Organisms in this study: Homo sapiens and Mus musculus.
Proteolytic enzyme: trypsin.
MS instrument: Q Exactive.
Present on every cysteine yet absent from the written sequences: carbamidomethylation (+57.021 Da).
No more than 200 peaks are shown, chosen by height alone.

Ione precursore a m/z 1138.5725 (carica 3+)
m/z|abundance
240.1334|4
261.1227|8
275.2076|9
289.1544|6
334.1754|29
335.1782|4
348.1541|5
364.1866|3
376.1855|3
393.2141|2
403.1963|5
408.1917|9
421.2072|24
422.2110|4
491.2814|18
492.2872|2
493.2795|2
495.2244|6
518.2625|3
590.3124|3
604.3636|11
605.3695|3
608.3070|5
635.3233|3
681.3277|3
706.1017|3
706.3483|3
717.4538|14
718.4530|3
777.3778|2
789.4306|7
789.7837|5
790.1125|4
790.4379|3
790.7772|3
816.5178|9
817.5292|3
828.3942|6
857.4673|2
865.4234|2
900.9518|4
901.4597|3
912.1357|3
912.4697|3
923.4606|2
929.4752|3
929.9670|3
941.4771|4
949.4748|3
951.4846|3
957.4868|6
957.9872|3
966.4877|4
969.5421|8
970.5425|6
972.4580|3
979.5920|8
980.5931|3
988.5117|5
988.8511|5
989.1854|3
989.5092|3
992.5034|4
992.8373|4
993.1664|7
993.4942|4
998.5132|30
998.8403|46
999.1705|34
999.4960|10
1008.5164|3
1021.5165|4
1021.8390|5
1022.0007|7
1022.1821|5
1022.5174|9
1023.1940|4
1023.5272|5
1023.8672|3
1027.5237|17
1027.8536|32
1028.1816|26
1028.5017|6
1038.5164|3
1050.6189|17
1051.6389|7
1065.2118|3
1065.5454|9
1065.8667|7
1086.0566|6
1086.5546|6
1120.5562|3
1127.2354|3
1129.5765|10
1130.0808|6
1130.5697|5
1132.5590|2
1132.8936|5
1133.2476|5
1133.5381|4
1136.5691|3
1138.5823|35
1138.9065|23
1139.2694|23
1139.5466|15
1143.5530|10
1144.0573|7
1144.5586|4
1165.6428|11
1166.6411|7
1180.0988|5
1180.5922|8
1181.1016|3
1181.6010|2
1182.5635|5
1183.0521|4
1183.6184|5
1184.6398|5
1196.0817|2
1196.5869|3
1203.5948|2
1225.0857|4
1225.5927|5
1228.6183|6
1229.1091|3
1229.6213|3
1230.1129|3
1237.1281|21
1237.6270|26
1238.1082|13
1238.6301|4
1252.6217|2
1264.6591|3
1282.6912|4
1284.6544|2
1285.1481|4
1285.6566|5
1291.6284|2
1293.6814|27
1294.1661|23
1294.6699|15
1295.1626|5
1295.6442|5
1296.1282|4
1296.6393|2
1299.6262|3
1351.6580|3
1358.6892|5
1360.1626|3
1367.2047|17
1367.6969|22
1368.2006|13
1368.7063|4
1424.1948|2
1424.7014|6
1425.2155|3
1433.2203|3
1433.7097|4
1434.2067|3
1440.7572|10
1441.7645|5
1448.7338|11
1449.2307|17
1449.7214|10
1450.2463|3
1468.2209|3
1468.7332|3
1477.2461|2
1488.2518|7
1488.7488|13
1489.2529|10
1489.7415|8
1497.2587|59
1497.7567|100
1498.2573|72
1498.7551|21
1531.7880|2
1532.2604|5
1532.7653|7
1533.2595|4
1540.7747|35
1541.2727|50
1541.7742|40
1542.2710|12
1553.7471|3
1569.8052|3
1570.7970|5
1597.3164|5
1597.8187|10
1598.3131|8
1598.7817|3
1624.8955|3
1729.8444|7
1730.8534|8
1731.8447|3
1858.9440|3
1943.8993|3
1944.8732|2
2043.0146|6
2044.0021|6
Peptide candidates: {"GYISPYFINTSKGQKCEFQDAYVLLSEKK": "99%"}
Molecular formula: C156H237N37O47S
Precursor error: -1.7 ppm
Share of listed intensity explained: 62%
Backbone bonds with an ion: 23 of 28
Stretches of unproven order: G1-Y2, G13-Q14, F18-Q19, S26-E27
Peak assignments:
* 1497.76 = y25 2+ M+1
* 1498.26 = y25 2+ M+2
* 1497.26 = y25 2+
* 1541.27 = y26 2+ M+1
* 1541.77 = y26 2+ M+2
* 1540.77 = y26 2+
* 1027.85 = y26 3+ M+1
* 334.18 = b3
* 1237.63 = y21 2+ M+1
* 1028.18 = y26 3+ M+2
* 421.21 = b4
* 1367.70 = y23 2+ M+1
* 1237.13 = y21 2+
* 1498.76 = y25 2+ M+3
* 491.28 = y4
* 1050.62 = y9
* 1027.52 = y26 3+
* 1449.23 = y24 2+ M+1
* 1367.20 = y23 2+
* 717.45 = y6
* 1368.20 = y23 2+ M+2
* 1488.75 = y25-H2O 2+ M+1
* 1542.27 = y26 2+ M+3
* 1165.64 = y10
* 604.36 = y5
* 1448.73 = y24 2+
* 1597.82 = y27 2+ M+1
* 1489.25 = y25-H2O 2+ M+2
* 1129.58 = y19 2+
* 1440.76 = y12
* 1449.72 = y24 2+ M+2
* 1065.55 = y27 3+ M+1
* 816.52 = y7
* 408.19 = PYF internal
* 275.21 = y2
* 979.59 = y8
* 1180.59 = y20 2+ M+1
* 1598.31 = y27 2+ M+2
* 1730.85 = y14 M+1
* 261.12 = PY internal
* 1729.84 = y14
* 1488.25 = y25-H2O 2+
* 1532.77 = y26-NH3 2+ M+1
* 1166.64 = y10 M+1
* 1022.00 = y17 2+
* 828.39 = b7
* 1130.08 = y19 2+ M+1
* 2043.01 = y17
* 1228.62 = y21-NH3 2+
* 2044.00 = y17 M+1
* 1086.55 = y18 2+ M+1
* 1086.06 = y18 2+
* 495.22 = SPYF internal
* 1441.76 = y12 M+1
* 1180.10 = y20 2+
* 348.15 = SPY internal
* 1570.80 = y13 M+1
* 1285.66 = y22-H2O 2+ M+2
* 1132.89 = p-H2O 3+ M+1
* 1358.69 = y23-NH3 2+
* 1597.32 = y27 2+
* 1532.26 = y26-NH3 2+
* 403.20 = b4-H2O
* 1182.56 = b20 2+
* 1368.71 = y23 2+ M+3
* 941.48 = b8
* 1533.26 = y26-NH3 2+ M+2
* 335.18 = b3 M+1
* 422.21 = b4 M+1
* 1285.15 = y22-H2O 2+ M+1
* 1120.56 = y19-H2O 2+
* 1181.10 = y20 2+ M+2
* 1569.81 = y13
* 980.59 = y8 M+1
* 718.45 = y6 M+1
* 1229.11 = y21-NH3 2+ M+1
* 681.33 = b6
* 518.26 = b5
* 605.37 = y5 M+1
* 1230.11 = y21-NH3 2+ M+3
* 1731.84 = y14 M+2
* 1065.21 = y27 3+
* 706.35 = b13-NH3 2+
* 364.19 = YIS internal
* 929.48 = y15 2+
* 1229.62 = y21-NH3 2+ M+2
* 1531.79 = y26-H2O 2+
* 923.46 = b8-H2O
* 1132.56 = p-H2O 3+
* 1181.60 = y20 2+ M+3
* 393.21 = a4
* 492.29 = y4 M+1
* 1284.65 = y22-H2O 2+
* 865.42 = y14 2+